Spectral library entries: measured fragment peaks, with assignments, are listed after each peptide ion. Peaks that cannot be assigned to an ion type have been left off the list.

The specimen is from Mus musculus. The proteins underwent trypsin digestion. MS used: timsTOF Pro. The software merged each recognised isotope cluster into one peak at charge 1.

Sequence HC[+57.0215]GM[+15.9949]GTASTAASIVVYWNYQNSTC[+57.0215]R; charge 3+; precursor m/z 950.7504
[
• [2213.972,7] [b20]
• [2085.898,25] [b19]
• [1808.814,14] [b17]
• [1622.735,26] [b16]
• [1459.665,100] [b15]
• [1391.597,11] [y10]
• [1360.593,100] [b14]
• [1261.526,29] [b13]
• [1243.517,35] [b13-18]
• [1228.515,12] [y9]
• [1148.435,12] [b12]
• [1061.412,16] [b11]
• [1042.438,15] [y8]
• [1025.408,7] [y8-17]
• [990.373,12] [b10]
• [765.329,19] [y6]
• [637.269,16] [y5]
• [523.230,9] [y4]
• [436.197,7] [y3]
]
Reliability: 0.95